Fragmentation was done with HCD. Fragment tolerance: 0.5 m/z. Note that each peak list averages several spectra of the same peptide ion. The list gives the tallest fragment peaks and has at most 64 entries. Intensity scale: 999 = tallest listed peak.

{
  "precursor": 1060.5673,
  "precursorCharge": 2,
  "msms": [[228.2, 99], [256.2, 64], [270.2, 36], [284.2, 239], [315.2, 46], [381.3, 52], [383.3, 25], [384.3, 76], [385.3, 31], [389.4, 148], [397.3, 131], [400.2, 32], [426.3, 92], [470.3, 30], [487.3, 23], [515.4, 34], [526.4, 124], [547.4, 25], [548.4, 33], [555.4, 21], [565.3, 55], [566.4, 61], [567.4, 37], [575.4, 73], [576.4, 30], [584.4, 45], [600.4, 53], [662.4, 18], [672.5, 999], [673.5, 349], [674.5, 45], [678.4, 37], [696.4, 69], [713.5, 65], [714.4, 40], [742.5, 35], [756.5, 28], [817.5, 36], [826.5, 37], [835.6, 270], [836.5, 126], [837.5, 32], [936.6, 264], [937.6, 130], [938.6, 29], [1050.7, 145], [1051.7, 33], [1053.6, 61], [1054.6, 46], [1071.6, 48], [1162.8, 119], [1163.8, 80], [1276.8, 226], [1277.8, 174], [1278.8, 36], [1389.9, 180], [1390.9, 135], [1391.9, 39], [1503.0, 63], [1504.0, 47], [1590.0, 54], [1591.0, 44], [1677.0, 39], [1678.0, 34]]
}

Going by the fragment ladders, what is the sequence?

Since the precursor at m/z 1060.5673 has charge 2+, its neutral mass is 2119.120 Da.

The y ions, taken from the C-terminus, build up from water plus a proton (19.018):
y(n) 389.4: +370.4 = residues not identified by this step
y(n) 575.4: +186.0 = W
y(n) 672.5: +97.1 = P
y(n) 835.6: +163.1 = Y
y(n) 936.6: +101.0 = T
y(n) 1162.8: +226.2 = a gap that may be E + P, or L/I + L/I (this step gives no order)
y(n) 1276.8: +114.0 = N
y(n) 1389.9: +113.1 = L/I
y(n) 1503.0: +113.1 = L/I
y(n) 1590.0: +87.0 = S
y(n) 1677.0: +87.0 = S
From the last y ion up to MH+: 443.1 = residues not identified by this step

Reading, N- to C-terminus: [gap 443.1]SSLLN[gap 226.2]TYPW[gap 370.4] (unresolved stretches are given as masses). Any L could be I.

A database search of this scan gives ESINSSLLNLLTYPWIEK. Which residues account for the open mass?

ESIN accounts for the 443.1 gap (calc. 443.202).
LL accounts for the 226.2 gap (calc. 226.168).
IEK accounts for the 370.4 gap (calc. 370.222).
The peptide's calculated mass is 2119.120 Da.

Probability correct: 0.99
Peak identities:
389.4 → y3
426.3 → b4-18
575.4 → y4
576.4 → y4+i
600.4 → b6-18
672.5 → y5
673.5 → y5+i
713.5 → b7-18
817.5 → y6-18
826.5 → b8-18
835.6 → y6
836.5 → y6+i
936.6 → y7
937.6 → y7+i
1053.6 → b10-18
1071.6 → b10
1162.8 → y9
1163.8 → y9+i
1276.8 → y10
1277.8 → y10+i
1389.9 → y11
1390.9 → y11+i
1503.0 → y12
1504.0 → y12+i
1590.0 → y13
1591.0 → y13+i
1677.0 → y14
1678.0 → y14+i